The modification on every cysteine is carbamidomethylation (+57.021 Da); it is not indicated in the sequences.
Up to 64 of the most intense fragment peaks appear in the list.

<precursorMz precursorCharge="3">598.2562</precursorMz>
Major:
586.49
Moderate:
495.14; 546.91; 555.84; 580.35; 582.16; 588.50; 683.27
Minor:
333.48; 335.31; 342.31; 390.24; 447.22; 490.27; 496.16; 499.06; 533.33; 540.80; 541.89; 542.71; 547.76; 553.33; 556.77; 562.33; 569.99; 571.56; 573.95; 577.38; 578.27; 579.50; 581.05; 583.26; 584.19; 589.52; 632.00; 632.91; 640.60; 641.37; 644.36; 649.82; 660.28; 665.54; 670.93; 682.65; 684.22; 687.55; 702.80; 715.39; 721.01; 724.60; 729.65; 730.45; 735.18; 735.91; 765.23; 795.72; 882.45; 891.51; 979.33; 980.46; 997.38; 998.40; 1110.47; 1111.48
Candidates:
  ENTHISAEDLTSCCR, probability 99%
Modifications: only the fixed ones
Elemental formula: C69H113N23O29S2
Precursor error: -2.7 ppm
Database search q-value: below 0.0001
Order not shown by the fragments: E1-S6, A7-E8, C13-R15
What each peak is: 582.16 is y4, 555.84 is b10²⁺, 683.27 is y5, 495.14 is y3, 546.91 is b10-H2O²⁺, 583.26 is y4 13C, 684.22 is y5 13C, 649.82 is b12²⁺, 997.38 is b9, 979.33 is b9-H2O, 882.45 is b8, 998.40 is b9 13C, 1111.48 is y9, 980.46 is b9-H2O 13C, 496.16 is y3 13C

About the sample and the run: Sample source (organism): Magallana gigas. Sample details: material: gill mitochondria; extract: phosphoprotein-enriched mitochondrial proteins. Digest: trypsin. The fragment scans are low resolution (about ±0.5 m/z).